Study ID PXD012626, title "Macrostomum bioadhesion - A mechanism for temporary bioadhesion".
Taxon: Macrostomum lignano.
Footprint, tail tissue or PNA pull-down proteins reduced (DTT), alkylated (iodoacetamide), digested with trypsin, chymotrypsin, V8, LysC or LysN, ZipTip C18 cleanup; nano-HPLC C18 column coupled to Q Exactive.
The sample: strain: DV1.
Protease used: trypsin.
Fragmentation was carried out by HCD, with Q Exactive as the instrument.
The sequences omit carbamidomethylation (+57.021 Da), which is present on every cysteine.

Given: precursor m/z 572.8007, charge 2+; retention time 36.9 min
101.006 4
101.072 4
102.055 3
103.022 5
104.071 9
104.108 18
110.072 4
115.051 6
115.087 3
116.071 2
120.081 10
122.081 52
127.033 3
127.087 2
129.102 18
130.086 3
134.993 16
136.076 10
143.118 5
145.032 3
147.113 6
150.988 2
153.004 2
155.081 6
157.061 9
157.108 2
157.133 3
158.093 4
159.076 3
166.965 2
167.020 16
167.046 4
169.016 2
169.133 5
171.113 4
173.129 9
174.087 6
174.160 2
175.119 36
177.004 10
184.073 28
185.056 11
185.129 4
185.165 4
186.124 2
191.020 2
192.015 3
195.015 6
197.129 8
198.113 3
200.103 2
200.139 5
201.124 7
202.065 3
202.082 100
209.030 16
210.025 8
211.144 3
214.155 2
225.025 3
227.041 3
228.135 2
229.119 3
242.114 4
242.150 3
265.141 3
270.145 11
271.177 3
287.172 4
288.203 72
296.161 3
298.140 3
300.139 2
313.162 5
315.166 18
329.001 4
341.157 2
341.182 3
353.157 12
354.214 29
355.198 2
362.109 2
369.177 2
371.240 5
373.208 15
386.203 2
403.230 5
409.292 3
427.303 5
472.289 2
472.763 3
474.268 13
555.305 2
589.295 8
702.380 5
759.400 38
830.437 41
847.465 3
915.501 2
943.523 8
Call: SNIAGLDADIR - confident
Mods: none
Formula: C47H81N15O18
Theoretical neutral mass: 1143.5884 Da
Intensity explained: 50%
Cleavages seen: 9 of 10
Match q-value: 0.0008
Observed mass: 1143.587 Da
Fragment ions: internal GL-CO 143.118, y1-H2O 157.108, internal IA-CO 157.133, y1-NH3 158.093, internal GL 171.113, a2 174.087, y1 175.119, b2-H2O 184.073, b2-NH3 185.056, internal IA 185.129, internal NI-CO 200.139, internal LD-CO 201.124, b2 202.082, internal NI 228.135, internal LD 229.119, internal IAG 242.150, y2-NH3 271.177, a3 287.172, y2 288.203, b3-NH3 298.140, b3 315.166, b4-NH3 369.177, b4 386.203, y3 403.230, y4 474.268, y5 589.295, y6 702.380, y7 759.400, y8 830.437, y9 943.523